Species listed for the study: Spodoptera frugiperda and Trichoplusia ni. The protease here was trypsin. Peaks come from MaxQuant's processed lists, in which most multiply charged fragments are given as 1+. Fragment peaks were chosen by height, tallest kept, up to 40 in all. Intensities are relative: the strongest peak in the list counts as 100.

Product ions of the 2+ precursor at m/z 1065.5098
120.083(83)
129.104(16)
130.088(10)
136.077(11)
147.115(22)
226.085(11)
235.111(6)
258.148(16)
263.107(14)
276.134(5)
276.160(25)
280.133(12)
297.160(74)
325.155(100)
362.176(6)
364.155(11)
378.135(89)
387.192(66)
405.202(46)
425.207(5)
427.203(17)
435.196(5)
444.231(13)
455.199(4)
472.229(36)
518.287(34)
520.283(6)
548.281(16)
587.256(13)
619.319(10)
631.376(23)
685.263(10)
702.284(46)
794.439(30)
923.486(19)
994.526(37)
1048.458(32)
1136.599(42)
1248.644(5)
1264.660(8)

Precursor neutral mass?
A neutral mass of 2129.005 Da follows from (m/z − 1.00728) × 2.

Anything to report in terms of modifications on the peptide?
No.

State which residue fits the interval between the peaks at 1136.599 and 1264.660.
Here the gap is 128.061, a match for glutamine (Q) with its residue mass of 128.059.

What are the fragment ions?
120.083 = immonium F, 129.104 = y1-H2O+, 130.088 = y1-NH3+, 136.077 = immonium Y, 147.115 = y1+, 226.085 = b2-NH3+, 235.111 = int. FD-CO, 258.148 = y2-H2O+, 263.107 = int. FD, 276.134 = int. FQ, 276.160 = y2+, 325.155 = b3-NH3+, 362.176 = int. VFD, 364.155 = int. AEY, 378.135 = int. FDD, 387.192 = y3-H2O+, 405.202 = y3+, 435.196 = int. AAEY, 472.229 = b4-NH3+, 518.287 = y4+, 587.256 = b5-NH3+, 631.376 = y5+, 702.284 = b6-NH3+, 794.439 = y6+, 923.486 = y7+, 994.526 = y8+, 1048.458 = b9-NH3+, 1136.599 = y10+, 1264.660 = y11+

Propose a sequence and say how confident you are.
QNVFDDFQAAAEYLIEEK (almost certain)

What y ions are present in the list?
y1, y2, y3, y4, y5, y6, y7, y8, y10 and y11.

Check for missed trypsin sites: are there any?
Zero missed sites.

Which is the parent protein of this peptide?
Prolyl endopeptidase (LOC118272280, A0A9R0EM49, Spodoptera frugiperda), residues 582 to 599; the same sequence is also encoded elsewhere (other genes: 1).

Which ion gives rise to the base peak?
It is b3-NH3+ at m/z 325.155: the first 3 residues (QNV), charge 1+ after loss of ammonia.